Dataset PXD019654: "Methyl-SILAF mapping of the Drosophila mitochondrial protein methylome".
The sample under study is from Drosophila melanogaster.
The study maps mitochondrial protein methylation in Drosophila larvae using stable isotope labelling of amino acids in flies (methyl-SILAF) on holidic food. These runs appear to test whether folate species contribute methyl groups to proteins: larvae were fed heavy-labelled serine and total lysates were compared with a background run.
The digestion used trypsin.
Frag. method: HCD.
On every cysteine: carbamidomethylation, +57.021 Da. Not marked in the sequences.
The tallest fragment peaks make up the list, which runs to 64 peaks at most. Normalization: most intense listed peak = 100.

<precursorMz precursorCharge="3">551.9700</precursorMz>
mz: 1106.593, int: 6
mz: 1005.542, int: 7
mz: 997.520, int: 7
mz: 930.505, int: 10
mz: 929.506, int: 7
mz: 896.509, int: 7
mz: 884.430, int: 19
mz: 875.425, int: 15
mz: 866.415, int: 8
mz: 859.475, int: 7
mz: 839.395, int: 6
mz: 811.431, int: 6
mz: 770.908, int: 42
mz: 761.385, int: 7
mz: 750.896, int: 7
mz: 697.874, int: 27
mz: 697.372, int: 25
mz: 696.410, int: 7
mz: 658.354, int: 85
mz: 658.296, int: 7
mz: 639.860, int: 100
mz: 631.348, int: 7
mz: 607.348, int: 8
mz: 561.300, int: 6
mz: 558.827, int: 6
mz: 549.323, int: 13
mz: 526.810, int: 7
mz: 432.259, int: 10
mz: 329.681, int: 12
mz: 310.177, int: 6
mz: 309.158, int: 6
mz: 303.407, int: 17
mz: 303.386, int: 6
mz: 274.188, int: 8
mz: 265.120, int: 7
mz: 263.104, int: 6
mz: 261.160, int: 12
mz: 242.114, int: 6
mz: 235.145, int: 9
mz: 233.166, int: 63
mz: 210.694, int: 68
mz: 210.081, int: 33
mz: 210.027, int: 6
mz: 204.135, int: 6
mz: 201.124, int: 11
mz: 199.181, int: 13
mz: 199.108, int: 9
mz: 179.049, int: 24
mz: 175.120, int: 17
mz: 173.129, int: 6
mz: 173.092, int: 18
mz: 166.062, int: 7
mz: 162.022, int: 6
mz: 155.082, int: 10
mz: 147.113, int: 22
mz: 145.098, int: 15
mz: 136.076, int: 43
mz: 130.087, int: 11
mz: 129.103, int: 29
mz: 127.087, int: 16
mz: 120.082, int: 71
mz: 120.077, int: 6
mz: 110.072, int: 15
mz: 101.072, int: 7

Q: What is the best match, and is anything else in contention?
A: LFDPERPVRPHKY
Conf.: 99%

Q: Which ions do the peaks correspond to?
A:
110.072: imm. H
120.082: imm. F
136.076: imm. Y
233.166: a2
261.160: b2
310.177: y2
526.810: y8++
631.348: y10-NH3++
639.860: y10++
697.372: y11++
697.874: y11++ iso1
770.908: y12++
896.509: y7

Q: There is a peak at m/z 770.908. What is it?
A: Ion y12++ is the peak at m/z 770.908: the last 12 residues (FDPERPVRPHKY), charge 2+.

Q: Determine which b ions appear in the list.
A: b2.